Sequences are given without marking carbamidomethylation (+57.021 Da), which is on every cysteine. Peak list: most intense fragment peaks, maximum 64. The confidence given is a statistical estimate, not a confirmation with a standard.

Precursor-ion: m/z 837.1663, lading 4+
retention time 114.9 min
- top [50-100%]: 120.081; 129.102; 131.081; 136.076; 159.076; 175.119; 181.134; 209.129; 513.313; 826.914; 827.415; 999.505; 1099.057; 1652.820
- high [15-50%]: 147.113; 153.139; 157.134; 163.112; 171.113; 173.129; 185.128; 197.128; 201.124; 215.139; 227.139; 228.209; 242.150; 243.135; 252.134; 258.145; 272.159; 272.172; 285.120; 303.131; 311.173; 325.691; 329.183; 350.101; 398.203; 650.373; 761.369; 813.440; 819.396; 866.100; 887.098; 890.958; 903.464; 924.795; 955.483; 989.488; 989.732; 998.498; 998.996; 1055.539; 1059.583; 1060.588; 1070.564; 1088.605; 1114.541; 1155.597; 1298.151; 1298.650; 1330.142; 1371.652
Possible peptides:
1. SALGSSALSDM(ox)ISISEKPLAEQDWYHGAIPR (secure, 99%)
PTMs: oxidation on M11
Error: +0.4 ppm
Backbone bonds with an ion: 20 of 30
Source protein: Tyrosine-protein kinase Fer (FER, P16591)
Residues: 437-467
Species: Homo sapiens
Neutral mass: 3344.636 Da
Order not fixed by the main ion series: S1-A2, S5-A7, S9-M11, P18-A20, E21-Q22, G27-I29
Matched peaks: 175.119 -> y1+ +R; 272.172 -> y2+ +P; 513.313 -> y5+ +GAI; 650.373 -> y6+ +H; 325.691 -> y6++; 813.440 -> y7+ +Y; 999.505 -> y8+ +W; 1114.541 -> y9+ +D; 1371.652 -> y11+ +EQ; 1652.820 -> y14+ +PLA; 826.914 -> y14++; 890.958 -> y15++ +K; 955.483 -> y16++ +E; 998.996 -> y17++ +S; 1055.539 -> y18++ +I; 1099.057 -> y19++ +S; 1155.597 -> y20++ +I; 1330.142 -> y23++ +SDM(ox); 887.098 -> y23+++; 924.795 -> y24+++ +L; 159.076 -> b2+ +SA; 272.159 -> b3+ +L; 329.183 -> b4+ +G; 1298.151 -> y23-CH4SO++; 311.173 -> b4-H2O+; 398.203 -> b5-H2O+; 131.081 -> a2+; 157.134 -> internal AL-CO; 171.113 -> internal LG; 173.129 -> internal LS-CO; 185.128 -> internal AL; 201.124 -> internal LS; 242.150 -> internal ALG; 258.145 -> internal EK; 303.131 -> internal GSSA; 350.101 -> internal SDM(ox); 136.076 -> Imm-Y; 827.415 -> y14++ iso1; 1298.650 -> y23-CH4SO++ iso1

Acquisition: The origin of the sample is Homo sapiens. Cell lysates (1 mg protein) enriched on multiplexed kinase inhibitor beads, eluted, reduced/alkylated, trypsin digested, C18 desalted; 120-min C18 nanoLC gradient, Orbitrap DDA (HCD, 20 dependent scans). Conditions of this sample: strain: MOLM-14; material: cells; genotype: NRAS G12C; extract: multiplexed kinase inhibitor bead enrichment. Digestion of the proteins employed trypsin. Fragmentation: HCD; instrument: Q Exactive HF.